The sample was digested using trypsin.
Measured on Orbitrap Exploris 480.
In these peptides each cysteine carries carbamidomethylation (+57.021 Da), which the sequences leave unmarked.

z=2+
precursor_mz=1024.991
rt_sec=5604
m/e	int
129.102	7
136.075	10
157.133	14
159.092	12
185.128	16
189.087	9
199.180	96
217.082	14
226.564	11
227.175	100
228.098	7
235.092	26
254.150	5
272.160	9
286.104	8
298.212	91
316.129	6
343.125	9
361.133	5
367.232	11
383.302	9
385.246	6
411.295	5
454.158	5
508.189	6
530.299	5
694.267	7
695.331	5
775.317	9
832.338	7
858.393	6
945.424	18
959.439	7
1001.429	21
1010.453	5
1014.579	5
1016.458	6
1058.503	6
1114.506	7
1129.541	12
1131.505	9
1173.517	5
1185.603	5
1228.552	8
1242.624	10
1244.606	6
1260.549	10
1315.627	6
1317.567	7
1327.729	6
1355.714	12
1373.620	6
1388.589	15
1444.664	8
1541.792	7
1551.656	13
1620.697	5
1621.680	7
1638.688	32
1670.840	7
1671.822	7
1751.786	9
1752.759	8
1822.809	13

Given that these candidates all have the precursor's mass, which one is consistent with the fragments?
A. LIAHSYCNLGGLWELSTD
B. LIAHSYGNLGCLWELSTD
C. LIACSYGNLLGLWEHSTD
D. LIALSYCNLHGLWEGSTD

Option: D; peptide: LIALSYCNLHGLWEGSTD. b and y ions matched to peaks: 7 for A, 5 for B, 5 for C and 19 for D.

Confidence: confident
Peak identities: {"235.092": "y2", "508.189": "y5", "694.267": "y6", "1001.429": "y9", "1114.506": "y10", "1228.552": "y11", "1388.589": "y12", "1551.656": "y13", "1638.688": "y14", "1751.786": "y15", "1822.809": "y16", "227.175": "b2", "298.212": "b3", "411.295": "b4", "1185.603": "b10", "1242.624": "b11", "1355.714": "b12", "1541.792": "b13", "1670.840": "b14", "217.082": "y2-18", "361.133": "y4-18", "1620.697": "y14-18", "1621.680": "y14-17", "959.439": "y17-18(2+)", "199.180": "a2", "383.302": "a4", "157.133": "int. IA-28", "185.128": "int. IA", "189.087": "int. ST", "254.150": "int. ALS-18", "272.160": "int. ALS", "316.129": "int. WE", "385.246": "int. IALS", "136.075": "Imm-Y", "159.092": "Imm-W"}